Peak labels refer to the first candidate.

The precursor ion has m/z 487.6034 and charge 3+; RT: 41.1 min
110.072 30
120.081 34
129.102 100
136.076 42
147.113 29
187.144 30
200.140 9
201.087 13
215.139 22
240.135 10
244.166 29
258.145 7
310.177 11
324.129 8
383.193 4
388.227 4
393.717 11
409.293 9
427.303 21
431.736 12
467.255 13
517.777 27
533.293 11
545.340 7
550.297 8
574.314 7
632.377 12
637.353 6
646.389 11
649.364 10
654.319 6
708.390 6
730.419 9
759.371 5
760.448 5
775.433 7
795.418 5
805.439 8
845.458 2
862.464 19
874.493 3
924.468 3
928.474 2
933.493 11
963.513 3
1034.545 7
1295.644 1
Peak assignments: 545.340 y4, 646.389 y5, 775.433 y6, 862.464 y7, 431.736 y7++, 933.493 y8, 467.255 y8++, 1034.545 y9, 517.777 y9++, 574.314 y10++, 201.087 b2
Putative peptide: EALITASETLKER
Confidence: almost certain
Share of listed intensity explained: 21% | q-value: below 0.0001 | From protein: Structural maintenance of chromosomes protein 4 (Smc4, Q8CG47) | Residues whose order the peaks leave open: E1-A2, L10-R13

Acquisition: The analysed material came from Mus musculus. Recorded for this sample: material: nuclear extract; extract: GFP-trap immunoprecipitate. For digestion, trypsin was used. Instrument: Q Exactive HF-X (fragmentation by HCD).